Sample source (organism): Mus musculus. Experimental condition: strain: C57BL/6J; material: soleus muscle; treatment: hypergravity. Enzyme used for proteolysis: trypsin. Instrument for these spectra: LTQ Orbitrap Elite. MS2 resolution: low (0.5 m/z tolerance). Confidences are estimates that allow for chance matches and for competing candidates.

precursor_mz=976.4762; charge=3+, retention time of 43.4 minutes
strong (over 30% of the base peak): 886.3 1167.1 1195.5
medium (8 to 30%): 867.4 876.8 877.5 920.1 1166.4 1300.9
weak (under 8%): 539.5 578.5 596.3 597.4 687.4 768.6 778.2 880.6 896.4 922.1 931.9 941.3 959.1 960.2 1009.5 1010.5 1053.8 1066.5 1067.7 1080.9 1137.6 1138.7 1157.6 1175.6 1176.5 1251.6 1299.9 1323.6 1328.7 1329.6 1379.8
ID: no confident match
Precursor neutral mass: 2926.407 Da